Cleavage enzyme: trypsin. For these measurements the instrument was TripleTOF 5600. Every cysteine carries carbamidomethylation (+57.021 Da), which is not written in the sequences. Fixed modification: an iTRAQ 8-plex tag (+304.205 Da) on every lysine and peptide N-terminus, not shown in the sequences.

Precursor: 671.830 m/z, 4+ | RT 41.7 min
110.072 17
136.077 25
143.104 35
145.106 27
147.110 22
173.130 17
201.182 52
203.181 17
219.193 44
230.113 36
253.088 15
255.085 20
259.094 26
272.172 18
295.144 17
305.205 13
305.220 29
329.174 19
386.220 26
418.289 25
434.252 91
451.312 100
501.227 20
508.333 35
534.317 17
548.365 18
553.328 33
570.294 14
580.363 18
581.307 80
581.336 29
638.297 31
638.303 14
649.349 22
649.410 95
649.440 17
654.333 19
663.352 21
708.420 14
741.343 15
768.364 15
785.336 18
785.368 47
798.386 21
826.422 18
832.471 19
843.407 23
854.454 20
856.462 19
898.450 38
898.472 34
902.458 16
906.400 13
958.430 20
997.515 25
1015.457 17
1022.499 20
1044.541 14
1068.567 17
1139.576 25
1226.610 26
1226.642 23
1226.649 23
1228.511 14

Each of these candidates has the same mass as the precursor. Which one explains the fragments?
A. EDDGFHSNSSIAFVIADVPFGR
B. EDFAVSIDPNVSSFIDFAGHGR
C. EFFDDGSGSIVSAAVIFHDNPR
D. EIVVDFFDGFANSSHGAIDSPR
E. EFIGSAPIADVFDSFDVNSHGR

Answer: C, EFFDDGSGSIVSAAVIFHDNPR. In terms of matched b and y ions, the counts are 1 for A, 1 for B, 15 for C, 2 for D and 1 for E.

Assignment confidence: 99%
Ion assignments: imm. H (110.072), int(SAA) (230.113), y2 (272.172), y3 (386.220), b1 (434.252), a2 (553.328), y10++ (570.294), y5 (638.303), y12++ (663.352), y6 (785.368), y16-H2O++ (826.422), b4 (843.407), y7 (898.450), b5 (958.430), y8 (997.515), b6 (1015.457), y9 (1068.567), y10 (1139.576), y11 (1226.642)